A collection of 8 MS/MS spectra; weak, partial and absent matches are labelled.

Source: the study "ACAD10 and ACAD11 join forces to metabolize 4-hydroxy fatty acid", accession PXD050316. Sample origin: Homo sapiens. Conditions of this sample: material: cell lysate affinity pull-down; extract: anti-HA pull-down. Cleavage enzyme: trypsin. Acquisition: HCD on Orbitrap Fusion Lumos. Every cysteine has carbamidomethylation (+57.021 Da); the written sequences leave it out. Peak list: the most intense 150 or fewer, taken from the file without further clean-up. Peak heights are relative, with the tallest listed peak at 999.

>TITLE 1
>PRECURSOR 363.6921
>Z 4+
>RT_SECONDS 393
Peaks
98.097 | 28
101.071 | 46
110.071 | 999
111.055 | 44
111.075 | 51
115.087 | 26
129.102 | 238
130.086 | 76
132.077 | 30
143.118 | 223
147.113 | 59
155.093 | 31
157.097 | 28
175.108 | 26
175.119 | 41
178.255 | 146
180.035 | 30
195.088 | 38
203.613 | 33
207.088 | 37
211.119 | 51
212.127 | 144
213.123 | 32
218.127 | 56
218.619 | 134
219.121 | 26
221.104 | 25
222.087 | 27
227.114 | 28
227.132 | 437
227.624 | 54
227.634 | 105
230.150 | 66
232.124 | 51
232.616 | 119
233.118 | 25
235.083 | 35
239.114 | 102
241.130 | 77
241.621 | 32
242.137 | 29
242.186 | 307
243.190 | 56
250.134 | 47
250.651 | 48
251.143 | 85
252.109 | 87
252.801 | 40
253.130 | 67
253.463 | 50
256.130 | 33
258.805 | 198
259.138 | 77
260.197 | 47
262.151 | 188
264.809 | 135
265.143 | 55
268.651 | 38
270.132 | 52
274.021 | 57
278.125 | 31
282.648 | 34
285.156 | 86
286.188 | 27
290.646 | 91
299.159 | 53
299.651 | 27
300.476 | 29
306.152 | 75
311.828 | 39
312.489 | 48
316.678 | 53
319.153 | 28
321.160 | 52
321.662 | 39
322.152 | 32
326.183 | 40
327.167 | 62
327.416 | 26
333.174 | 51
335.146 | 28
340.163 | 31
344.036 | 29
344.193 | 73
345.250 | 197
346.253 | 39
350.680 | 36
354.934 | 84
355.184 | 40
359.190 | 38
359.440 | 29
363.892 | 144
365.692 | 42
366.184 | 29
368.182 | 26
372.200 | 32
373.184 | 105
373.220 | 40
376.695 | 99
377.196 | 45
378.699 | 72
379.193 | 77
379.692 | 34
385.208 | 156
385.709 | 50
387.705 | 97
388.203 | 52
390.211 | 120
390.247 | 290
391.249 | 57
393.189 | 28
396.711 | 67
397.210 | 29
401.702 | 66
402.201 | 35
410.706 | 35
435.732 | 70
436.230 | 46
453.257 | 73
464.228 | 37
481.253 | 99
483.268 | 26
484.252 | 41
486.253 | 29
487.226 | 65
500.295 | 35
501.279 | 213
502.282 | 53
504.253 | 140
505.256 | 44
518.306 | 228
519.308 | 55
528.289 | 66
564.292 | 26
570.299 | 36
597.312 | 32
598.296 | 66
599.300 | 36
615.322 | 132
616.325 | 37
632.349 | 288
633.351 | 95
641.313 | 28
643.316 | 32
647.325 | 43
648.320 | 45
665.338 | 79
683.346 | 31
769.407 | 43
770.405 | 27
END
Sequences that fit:
- SK(me)NHTTHNQSRK [0.85]
Modified residues: methylation on K2
Theoretical neutral mass: 1450.7389 Da
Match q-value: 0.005
Taxon: Homo sapiens
Ion assignments: 101.071 imm Q, 110.071 imm H, 111.075 imm H iso1, 129.102 y_1-H2O, 130.086 y_1-NH3, 147.113 y_1, 211.119 HT-CO internal, 213.123 b_2-NH3, 221.104 HT-H2O internal, 230.150 b_2, 232.124 b_4-H2O²⁺, 232.616 b_4-NH3²⁺, 233.118 b_4-NH3²⁺ iso1, 239.114 HT internal, 241.130 b_4²⁺, 250.651 y_4-H2O²⁺, 251.143 y_4-NH3²⁺, 252.109 NH internal, 282.648 b_5-H2O²⁺, 286.188 y_2-NH3, 316.678 y_5²⁺, 322.152 HTT-H2O internal, 326.183 b_3-H2O, 327.167 b_3-NH3, 333.174 b_6-H2O²⁺, 340.163 HTT internal, 344.193 b_3, 359.190 precursor-H2O⁴⁺, 359.440 precursor-H2O⁴⁺ iso1, 372.200 QSR internal, 373.220 y_3-NH3, 376.695 y_6-NH3²⁺, 377.196 y_6-NH3²⁺ iso1, 385.208 y_6²⁺, 385.709 y_6²⁺ iso1, 390.247 y_3, 391.249 y_3 iso1, 401.702 b_7-H2O²⁺, 402.201 b_7-H2O²⁺ iso1, 410.706 b_7²⁺, 435.732 y_7²⁺, 436.230 y_7²⁺ iso1, 453.257 a_4, 464.228 b_4-NH3, 481.253 b_4, 486.253 y_8²⁺, 500.295 y_4-H2O, 501.279 y_4-NH3, 502.282 y_4-NH3 iso1, 518.306 y_4, 519.308 y_4 iso1, 564.292 b_5-H2O, 615.322 y_5-NH3, 616.325 y_5-NH3 iso1, 632.349 y_5, 633.351 y_5 iso1, 665.338 b_6-H2O, 683.346 b_6, 769.407 y_6, 770.405 y_6 iso1

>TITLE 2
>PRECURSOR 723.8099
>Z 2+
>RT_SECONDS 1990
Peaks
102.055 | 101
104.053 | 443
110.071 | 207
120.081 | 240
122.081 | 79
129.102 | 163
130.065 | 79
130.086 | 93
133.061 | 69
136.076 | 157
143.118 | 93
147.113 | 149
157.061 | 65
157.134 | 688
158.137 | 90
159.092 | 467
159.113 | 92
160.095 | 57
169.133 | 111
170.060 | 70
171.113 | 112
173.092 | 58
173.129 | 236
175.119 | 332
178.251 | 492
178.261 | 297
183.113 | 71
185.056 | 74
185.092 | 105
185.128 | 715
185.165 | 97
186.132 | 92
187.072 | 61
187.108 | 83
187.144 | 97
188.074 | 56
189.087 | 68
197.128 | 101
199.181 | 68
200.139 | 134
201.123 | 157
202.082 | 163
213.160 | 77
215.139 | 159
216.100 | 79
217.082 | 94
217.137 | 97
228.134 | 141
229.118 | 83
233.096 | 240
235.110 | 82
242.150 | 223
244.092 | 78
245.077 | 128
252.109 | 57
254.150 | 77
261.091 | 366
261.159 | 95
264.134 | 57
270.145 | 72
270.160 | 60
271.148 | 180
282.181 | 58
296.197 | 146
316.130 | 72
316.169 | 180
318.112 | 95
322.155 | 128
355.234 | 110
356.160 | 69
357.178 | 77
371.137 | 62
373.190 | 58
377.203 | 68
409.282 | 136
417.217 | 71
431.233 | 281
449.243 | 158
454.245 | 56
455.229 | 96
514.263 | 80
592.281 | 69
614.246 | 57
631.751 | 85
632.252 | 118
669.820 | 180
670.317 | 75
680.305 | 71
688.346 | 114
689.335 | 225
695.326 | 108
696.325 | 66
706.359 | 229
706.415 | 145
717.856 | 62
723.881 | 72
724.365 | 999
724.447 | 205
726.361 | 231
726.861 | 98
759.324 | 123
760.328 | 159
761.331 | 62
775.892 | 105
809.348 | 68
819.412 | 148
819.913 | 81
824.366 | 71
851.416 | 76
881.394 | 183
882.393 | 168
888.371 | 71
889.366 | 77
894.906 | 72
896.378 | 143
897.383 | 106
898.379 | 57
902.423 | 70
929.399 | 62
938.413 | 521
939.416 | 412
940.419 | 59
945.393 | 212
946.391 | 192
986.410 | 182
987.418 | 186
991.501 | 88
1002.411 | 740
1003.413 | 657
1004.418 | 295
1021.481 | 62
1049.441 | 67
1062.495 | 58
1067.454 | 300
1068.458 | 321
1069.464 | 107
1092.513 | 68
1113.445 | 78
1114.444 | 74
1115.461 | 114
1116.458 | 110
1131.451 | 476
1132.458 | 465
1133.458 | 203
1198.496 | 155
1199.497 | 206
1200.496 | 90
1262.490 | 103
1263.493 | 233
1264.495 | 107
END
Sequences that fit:
- ALMEGGEN(-nh3)GPWM(ox)R [0.65]
Ion assignments: 102.055 imm E, 104.053 imm M, 157.134 a_2, 158.137 a_2 iso1, 159.092 imm W, 160.095 imm W iso1, 175.119 y_1, 185.128 b_2, 186.132 b_2 iso1, 244.092 EGG internal, 316.169 b_3, 318.112 MEG internal, 322.155 y_2, 631.751 y_11²⁺, 632.252 y_11²⁺ iso1, 695.326 y_6-CH4SO, 696.325 y_6-CH4SO iso1, 759.324 y_6, 824.366 y_7-CH4SO, 881.394 y_8-CH4SO, 882.393 y_8-CH4SO iso1, 888.371 y_7, 938.413 y_9-CH4SO, 939.416 y_9-CH4SO iso1, 940.419 y_9-CH4SO iso2, 945.393 y_8, 946.391 y_8 iso1, 1002.411 y_9, 1003.413 y_9 iso1, 1004.418 y_9 iso2, 1067.454 y_10-CH4SO, 1068.458 y_10-CH4SO iso1, 1069.464 y_10-CH4SO iso2, 1113.445 y_10-H2O, 1114.444 y_10-H2O iso1, 1131.451 y_10, 1132.458 y_10 iso1, 1133.458 y_10 iso2, 1198.496 y_11-CH4SO, 1199.497 y_11-CH4SO iso1, 1200.496 y_11-CH4SO iso2, 1262.490 y_11

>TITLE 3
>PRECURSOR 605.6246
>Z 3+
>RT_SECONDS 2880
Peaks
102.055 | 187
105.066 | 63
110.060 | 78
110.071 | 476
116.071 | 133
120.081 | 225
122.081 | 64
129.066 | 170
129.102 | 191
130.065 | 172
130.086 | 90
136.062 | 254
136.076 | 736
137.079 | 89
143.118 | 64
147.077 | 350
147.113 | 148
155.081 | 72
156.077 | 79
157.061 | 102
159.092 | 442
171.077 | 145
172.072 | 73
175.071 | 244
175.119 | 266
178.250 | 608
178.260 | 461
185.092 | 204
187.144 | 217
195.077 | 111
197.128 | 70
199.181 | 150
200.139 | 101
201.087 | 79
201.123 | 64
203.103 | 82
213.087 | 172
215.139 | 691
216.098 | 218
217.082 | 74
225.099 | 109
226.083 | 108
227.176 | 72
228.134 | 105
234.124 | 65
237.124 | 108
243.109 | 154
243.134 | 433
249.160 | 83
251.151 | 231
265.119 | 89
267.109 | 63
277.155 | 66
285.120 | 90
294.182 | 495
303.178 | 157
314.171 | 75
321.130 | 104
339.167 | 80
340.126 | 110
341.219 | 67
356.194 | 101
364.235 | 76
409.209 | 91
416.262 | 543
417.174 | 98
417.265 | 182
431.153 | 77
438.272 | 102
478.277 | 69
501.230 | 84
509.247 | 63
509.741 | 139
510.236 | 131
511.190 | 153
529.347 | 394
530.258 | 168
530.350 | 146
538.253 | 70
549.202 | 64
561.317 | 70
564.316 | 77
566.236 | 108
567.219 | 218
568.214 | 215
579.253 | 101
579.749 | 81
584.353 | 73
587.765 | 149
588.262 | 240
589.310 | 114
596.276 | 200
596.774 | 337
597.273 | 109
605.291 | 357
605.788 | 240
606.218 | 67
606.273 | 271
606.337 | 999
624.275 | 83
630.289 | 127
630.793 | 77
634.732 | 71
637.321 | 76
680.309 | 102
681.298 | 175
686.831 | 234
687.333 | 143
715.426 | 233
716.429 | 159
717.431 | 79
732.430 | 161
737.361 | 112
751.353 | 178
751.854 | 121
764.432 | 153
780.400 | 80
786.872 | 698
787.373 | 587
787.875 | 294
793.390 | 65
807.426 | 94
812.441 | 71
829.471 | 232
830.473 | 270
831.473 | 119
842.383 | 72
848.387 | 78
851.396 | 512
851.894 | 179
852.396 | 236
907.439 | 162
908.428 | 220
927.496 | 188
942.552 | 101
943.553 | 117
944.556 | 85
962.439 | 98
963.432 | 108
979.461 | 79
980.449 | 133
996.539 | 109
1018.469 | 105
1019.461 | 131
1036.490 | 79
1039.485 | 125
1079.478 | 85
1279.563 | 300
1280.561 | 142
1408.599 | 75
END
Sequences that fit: unidentified

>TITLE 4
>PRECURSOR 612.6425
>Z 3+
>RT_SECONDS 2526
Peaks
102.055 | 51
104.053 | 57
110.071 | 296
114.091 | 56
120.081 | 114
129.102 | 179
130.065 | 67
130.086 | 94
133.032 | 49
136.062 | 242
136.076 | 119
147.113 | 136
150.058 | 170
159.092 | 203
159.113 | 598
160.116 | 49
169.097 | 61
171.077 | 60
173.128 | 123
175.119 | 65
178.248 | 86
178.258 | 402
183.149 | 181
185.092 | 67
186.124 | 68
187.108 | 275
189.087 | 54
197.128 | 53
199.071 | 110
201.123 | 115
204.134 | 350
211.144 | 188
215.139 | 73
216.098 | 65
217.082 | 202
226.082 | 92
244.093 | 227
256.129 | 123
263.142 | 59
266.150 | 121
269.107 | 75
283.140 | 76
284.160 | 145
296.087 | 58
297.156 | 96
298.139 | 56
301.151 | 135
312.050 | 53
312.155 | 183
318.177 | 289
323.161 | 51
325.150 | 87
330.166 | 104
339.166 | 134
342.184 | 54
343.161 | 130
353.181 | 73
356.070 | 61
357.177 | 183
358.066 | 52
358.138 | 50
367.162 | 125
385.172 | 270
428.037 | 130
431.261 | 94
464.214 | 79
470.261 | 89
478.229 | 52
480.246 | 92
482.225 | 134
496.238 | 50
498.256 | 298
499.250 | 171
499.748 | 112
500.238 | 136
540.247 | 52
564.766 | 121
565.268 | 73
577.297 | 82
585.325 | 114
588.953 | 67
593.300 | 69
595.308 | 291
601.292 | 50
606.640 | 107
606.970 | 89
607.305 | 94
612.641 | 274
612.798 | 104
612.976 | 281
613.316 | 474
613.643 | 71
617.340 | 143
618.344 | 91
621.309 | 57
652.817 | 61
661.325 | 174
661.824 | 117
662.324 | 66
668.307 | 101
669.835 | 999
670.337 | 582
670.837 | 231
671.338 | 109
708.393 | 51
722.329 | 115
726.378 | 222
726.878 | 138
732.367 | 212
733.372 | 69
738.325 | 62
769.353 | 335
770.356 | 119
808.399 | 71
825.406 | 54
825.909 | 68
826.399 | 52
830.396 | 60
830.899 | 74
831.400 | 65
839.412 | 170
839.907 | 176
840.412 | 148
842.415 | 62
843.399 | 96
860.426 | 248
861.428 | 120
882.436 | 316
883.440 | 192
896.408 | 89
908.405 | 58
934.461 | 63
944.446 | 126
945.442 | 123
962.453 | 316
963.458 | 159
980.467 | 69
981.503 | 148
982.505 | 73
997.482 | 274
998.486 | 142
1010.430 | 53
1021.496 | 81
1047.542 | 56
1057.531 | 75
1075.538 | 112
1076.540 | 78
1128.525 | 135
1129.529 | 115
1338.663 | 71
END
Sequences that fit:
- SVSE(-h2o)LPIMHQDWLNGK [0.85]
Modified residues: dehydration on E4
Theoretical neutral mass: 1834.9036 Da
Ion assignments: 104.053 imm M, 110.071 imm H, 129.102 y_1-H2O, 130.086 y_1-NH3, 147.113 y_1, 159.092 imm W, 159.113 a_2, 160.116 a_2 iso1, 169.097 b_2-H2O, 171.077 SE(-h2o)-CO internal, 183.149 LP-CO internal, 186.124 y_2-H2O, 187.108 b_2, 199.071 SE(-h2o) internal, 204.134 y_2, 211.144 LP internal, 216.098 QD-CO internal, 244.093 QD internal, 256.129 b_3-H2O, 269.107 MH internal, 298.139 VSE(-h2o) internal, 301.151 y_3-NH3, 312.155 SE(-h2o)L internal, 318.177 y_3, 342.184 PIM internal, 357.177 a_4, 367.162 b_4-H2O, 385.172 b_4, 431.261 y_4, 470.261 a_5, 480.246 b_5-H2O, 498.256 b_5, 499.250 y_8²⁺, 499.748 y_8²⁺ iso1, 564.766 y_9²⁺, 565.268 y_9²⁺ iso1, 577.297 b_6-H2O, 595.308 b_6, 601.292 b_11-H2O²⁺, 606.640 precursor-H2O³⁺, 606.970 precursor-H2O³⁺ iso1, 607.305 PIMHQ internal, 612.641 precursor³⁺, 612.976 precursor³⁺ iso1, 617.340 y_5, 618.344 y_5 iso1, 621.309 y_10²⁺, 661.325 y_11-NH3²⁺, 661.824 y_11-NH3²⁺ iso1, 662.324 y_11-NH3²⁺ iso2, 669.835 y_11²⁺, 670.337 y_11²⁺ iso1, 670.837 y_11²⁺ iso2, 671.338 y_11²⁺ iso3, 708.393 b_7, 722.329 PIMHQD internal, 726.378 y_12²⁺, 726.878 y_12²⁺ iso1, 732.367 y_6, 733.372 y_6 iso1, 825.406 y_14²⁺, 825.909 y_14²⁺ iso1, 842.415 y_7-H2O, 843.399 y_7-NH3, 860.426 y_7, 861.428 y_7 iso1, 980.467 y_8-NH3, 997.482 y_8, 998.486 y_8 iso1, 1128.525 y_9, 1129.529 y_9 iso1, 1338.663 y_11

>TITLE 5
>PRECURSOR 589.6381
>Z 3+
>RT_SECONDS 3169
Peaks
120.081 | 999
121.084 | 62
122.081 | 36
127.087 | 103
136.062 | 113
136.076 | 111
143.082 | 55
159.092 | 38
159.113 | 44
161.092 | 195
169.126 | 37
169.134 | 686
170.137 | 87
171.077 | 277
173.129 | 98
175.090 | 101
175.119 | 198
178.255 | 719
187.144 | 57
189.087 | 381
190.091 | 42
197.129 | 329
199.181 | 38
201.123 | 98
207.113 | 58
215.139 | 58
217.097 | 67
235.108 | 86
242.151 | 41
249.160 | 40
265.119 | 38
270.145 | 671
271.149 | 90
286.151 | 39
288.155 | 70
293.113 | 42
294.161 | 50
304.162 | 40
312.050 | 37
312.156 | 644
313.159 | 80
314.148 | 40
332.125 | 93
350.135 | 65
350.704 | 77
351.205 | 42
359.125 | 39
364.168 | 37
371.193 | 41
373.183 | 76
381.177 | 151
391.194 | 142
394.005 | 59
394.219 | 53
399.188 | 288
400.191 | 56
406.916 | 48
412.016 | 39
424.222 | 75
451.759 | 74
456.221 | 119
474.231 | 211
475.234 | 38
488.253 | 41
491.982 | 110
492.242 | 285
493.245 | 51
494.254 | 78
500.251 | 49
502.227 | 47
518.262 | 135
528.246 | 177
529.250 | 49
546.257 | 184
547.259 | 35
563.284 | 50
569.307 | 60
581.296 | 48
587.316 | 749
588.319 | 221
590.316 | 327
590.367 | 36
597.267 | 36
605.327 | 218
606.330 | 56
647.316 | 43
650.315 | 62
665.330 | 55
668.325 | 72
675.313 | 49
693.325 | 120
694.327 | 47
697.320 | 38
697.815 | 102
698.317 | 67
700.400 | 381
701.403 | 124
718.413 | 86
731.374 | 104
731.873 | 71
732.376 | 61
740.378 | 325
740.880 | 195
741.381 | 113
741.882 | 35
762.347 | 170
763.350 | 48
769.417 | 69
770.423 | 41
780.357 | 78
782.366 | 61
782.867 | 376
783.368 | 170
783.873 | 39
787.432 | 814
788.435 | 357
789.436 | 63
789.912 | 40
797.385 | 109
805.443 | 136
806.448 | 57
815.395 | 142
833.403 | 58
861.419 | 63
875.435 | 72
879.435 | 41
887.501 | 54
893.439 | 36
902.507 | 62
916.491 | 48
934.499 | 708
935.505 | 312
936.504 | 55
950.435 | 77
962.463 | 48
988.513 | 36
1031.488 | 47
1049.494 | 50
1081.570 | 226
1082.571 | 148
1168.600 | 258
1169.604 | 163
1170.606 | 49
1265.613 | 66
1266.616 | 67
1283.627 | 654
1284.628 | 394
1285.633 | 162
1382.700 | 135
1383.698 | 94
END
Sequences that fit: no confident match

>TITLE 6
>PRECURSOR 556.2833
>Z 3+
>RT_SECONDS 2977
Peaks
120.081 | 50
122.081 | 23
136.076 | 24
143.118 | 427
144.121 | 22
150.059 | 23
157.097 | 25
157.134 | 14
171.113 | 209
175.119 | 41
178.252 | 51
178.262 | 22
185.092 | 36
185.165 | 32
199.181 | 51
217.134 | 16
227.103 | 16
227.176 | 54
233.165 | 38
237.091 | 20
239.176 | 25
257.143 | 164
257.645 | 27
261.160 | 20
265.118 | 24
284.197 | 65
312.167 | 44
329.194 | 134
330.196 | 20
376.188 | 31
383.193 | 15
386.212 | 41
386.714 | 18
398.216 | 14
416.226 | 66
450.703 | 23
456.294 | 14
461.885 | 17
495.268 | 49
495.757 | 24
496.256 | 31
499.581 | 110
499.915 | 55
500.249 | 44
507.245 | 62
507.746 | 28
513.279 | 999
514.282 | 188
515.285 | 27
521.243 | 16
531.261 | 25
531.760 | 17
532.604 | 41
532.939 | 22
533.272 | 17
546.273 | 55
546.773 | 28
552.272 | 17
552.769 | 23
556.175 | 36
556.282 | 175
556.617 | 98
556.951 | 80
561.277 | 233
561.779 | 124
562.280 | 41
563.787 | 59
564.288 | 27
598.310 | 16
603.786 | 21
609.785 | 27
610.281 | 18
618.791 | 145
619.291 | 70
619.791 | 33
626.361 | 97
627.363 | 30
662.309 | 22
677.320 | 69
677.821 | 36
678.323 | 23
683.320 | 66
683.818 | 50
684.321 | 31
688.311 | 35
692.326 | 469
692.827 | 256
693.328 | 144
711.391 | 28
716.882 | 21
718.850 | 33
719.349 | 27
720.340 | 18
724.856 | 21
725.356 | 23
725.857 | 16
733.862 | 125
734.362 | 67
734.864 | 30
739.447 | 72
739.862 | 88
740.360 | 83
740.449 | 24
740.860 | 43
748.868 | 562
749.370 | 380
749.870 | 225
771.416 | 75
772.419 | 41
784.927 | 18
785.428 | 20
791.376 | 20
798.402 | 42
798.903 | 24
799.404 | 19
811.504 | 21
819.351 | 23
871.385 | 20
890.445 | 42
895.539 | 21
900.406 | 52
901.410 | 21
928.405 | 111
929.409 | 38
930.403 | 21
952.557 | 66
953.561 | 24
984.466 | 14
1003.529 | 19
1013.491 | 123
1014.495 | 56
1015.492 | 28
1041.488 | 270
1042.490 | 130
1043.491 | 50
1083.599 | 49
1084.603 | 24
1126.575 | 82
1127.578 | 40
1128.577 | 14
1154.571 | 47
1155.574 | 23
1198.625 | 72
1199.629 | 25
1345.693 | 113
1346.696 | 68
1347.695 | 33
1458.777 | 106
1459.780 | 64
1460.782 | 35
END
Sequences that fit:
- AVIFDMGGVLIPSPGR and a potassium ion in place of a proton (+37.956 Da), position not fixed by the fragments [0.90]
Taxon: Homo sapiens
Ion assignments: 120.081 imm F, 143.118 a_2, 144.121 a_2 iso1, 157.097 GV internal, 171.113 b_2, 175.119 y_1, 185.092 PS internal, 199.181 LI-CO internal, 227.176 LI internal, 233.165 IF-CO internal, 257.143 y_5²⁺, 257.645 y_5²⁺ iso1, 261.160 IF internal, 284.197 b_3, 312.167 y_3-NH3, 329.194 y_3, 330.196 y_3 iso1, 398.216 y_4-H2O, 416.226 y_4, 461.885 y_13³⁺, 495.268 y_5-H2O, 496.256 y_5-NH3, 499.581 y_14³⁺, 499.915 y_14³⁺ iso1, 500.249 y_14³⁺ iso2, 513.279 y_5, 514.282 y_5 iso1, 515.285 y_5 iso2, 532.604 y_15³⁺, 532.939 y_15³⁺ iso1, 533.272 y_15³⁺ iso2, 556.282 precursor³⁺, 556.617 precursor³⁺ iso1, 556.951 precursor³⁺ iso2, 609.785 y_12-H2O²⁺, 618.791 y_12²⁺, 619.291 y_12²⁺ iso1, 619.791 y_12²⁺ iso2, 626.361 y_6, 627.363 y_6 iso1, 683.320 y_13-H2O²⁺, 683.818 y_13-H2O²⁺ iso1, 684.321 y_13-H2O²⁺ iso2, 692.326 y_13²⁺, 692.827 y_13²⁺ iso1, 693.328 y_13²⁺ iso2, 739.447 y_7, 739.862 y_14-H2O²⁺, 740.360 y_14-H2O²⁺ iso1, 740.449 y_7 iso1, 740.860 y_14-H2O²⁺ iso2, 748.868 y_14²⁺, 749.370 y_14²⁺ iso1, 749.870 y_14²⁺ iso2, 798.402 y_15²⁺, 798.903 y_15²⁺ iso1, 799.404 y_15²⁺ iso2, 895.539 y_9, 900.406 a_9, 901.410 a_9 iso1, 928.405 b_9, 929.409 b_9 iso1, 952.557 y_10, 953.561 y_10 iso1, 1013.491 a_10, 1014.495 a_10 iso1, 1015.492 a_10 iso2, 1041.488 b_10, 1042.490 b_10 iso1, 1043.491 b_10 iso2, 1083.599 y_11, 1084.603 y_11 iso1, 1126.575 a_11, 1127.578 a_11 iso1, 1128.577 a_11 iso2, 1154.571 b_11, 1155.574 b_11 iso1

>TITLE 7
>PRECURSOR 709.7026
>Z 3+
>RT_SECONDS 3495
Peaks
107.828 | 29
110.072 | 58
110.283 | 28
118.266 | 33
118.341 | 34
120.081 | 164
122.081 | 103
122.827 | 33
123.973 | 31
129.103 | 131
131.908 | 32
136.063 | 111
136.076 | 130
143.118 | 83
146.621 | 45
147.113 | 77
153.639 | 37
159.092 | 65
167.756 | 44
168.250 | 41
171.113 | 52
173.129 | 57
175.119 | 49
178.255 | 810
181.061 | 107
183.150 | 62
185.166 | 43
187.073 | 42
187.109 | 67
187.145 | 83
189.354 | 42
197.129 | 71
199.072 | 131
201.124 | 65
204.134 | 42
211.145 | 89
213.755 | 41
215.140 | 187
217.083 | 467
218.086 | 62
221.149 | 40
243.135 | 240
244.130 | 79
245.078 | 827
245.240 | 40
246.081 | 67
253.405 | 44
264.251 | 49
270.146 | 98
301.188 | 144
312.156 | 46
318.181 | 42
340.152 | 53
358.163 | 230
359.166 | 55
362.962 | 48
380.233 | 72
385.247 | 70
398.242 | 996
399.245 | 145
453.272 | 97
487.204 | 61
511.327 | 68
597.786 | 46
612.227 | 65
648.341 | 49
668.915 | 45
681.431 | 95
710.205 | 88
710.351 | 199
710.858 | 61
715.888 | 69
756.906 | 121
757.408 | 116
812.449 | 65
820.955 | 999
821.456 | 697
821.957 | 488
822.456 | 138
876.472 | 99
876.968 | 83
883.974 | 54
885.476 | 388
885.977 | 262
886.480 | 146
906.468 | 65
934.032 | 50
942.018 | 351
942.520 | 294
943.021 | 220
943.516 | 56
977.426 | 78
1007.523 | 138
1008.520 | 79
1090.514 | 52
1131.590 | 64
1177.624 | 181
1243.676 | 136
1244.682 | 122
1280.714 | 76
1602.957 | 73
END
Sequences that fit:
- DELEPLLELVEQGIIPPGK, carrying a calcium ion in place of two protons (+37.947 Da) at an undetermined site [0.90]
Taxon: Homo sapiens
Ion assignments: 129.103 y_1-H2O, 143.118 GI-CO internal, 147.113 y_1, 171.113 GI internal, 183.150 PL-CO internal, 187.109 y_2-NH3, 204.134 y_2, 211.145 PL internal, 215.140 EL-CO internal, 217.083 a_2, 218.086 a_2 iso1, 243.135 EL internal, 245.078 b_2, 246.081 b_2 iso1, 301.188 y_3, 340.152 b_3-H2O, 358.163 b_3, 359.166 b_3 iso1, 380.233 y_4-H2O, 398.242 y_4, 399.245 y_4 iso1, 453.272 LEPL internal, 487.204 b_4, 511.327 y_5, 681.431 y_7, 715.888 y_13²⁺, 812.449 y_15-NH3²⁺, 820.955 y_15²⁺, 821.456 y_15²⁺ iso1, 821.957 y_15²⁺ iso2, 822.456 y_15²⁺ iso3, 876.472 y_16-H2O²⁺, 876.968 y_16-H2O²⁺ iso1, 885.476 y_16²⁺, 885.977 y_16²⁺ iso1, 886.480 y_16²⁺ iso2, 942.018 y_17²⁺, 942.520 y_17²⁺ iso1, 943.021 y_17²⁺ iso2, 943.516 y_17²⁺ iso3, 977.426 b_8

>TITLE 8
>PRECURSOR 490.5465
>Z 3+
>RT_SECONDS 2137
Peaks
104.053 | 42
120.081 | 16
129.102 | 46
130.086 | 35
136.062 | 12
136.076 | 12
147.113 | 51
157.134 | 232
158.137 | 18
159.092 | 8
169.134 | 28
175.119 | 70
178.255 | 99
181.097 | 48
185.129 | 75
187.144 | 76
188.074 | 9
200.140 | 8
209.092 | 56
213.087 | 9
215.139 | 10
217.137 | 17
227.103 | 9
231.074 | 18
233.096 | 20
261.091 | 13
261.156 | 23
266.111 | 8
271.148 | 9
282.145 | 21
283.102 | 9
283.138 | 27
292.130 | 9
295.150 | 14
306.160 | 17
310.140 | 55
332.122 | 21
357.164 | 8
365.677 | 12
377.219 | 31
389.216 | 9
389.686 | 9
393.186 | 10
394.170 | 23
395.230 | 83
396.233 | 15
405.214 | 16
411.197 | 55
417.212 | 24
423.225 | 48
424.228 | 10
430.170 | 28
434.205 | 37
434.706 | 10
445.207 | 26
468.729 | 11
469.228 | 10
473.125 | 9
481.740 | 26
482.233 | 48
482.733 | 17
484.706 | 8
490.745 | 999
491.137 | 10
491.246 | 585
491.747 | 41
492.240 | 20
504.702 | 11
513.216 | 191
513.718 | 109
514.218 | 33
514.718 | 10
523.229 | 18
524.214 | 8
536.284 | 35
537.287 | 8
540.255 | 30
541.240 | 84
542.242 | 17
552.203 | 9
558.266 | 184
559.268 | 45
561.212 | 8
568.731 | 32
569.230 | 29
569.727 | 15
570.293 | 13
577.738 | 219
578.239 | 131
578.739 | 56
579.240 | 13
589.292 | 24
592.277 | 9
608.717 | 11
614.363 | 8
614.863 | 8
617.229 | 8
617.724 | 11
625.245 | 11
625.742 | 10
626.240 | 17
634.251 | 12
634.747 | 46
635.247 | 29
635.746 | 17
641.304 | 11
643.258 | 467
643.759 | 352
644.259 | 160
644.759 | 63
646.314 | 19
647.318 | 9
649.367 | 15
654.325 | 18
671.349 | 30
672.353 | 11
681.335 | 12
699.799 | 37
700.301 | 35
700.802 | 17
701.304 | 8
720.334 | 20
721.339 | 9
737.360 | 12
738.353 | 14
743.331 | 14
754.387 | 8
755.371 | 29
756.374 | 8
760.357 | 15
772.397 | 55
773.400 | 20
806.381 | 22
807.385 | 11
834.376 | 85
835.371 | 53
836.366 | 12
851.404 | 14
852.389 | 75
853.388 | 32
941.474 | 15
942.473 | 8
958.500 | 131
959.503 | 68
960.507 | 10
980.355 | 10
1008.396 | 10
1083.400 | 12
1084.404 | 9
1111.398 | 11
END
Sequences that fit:
- ALMEGGENGPWMR, carrying a sodium ion in place of a proton (+21.982 Da) at an undetermined site [0.90]
Taxon: Homo sapiens
Ion assignments: 104.053 imm M, 157.134 a_2, 158.137 a_2 iso1, 159.092 imm W, 175.119 y_1, 185.129 b_2, 233.096 ME-CO internal, 261.091 ME internal, 295.150 y_4²⁺, 306.160 y_2, 484.706 y_8²⁺, 492.240 y_3, 504.702 y_9-NH3²⁺, 513.216 y_9²⁺, 513.718 y_9²⁺ iso1, 514.218 y_9²⁺ iso2, 514.718 y_9²⁺ iso3, 541.240 b_6-H2O, 542.242 b_6-H2O iso1, 568.731 y_10-H2O²⁺, 569.230 y_10-H2O²⁺ iso1, 569.727 y_10-H2O²⁺ iso2, 577.738 y_10²⁺, 578.239 y_10²⁺ iso1, 578.739 y_10²⁺ iso2, 579.240 y_10²⁺ iso3, 589.292 y_4, 634.251 y_11-H2O²⁺, 634.747 y_11-NH3²⁺, 635.247 y_11-NH3²⁺ iso1, 635.746 y_11-NH3²⁺ iso2, 643.258 y_11²⁺, 643.759 y_11²⁺ iso1, 644.259 y_11²⁺ iso2, 644.759 y_11²⁺ iso3, 646.314 y_5, 647.318 y_5 iso1, 699.799 y_12²⁺, 700.301 y_12²⁺ iso1, 700.802 y_12²⁺ iso2, 701.304 y_12²⁺ iso3, 743.331 y_6-NH3, 760.357 y_6, 1008.396 y_9-NH3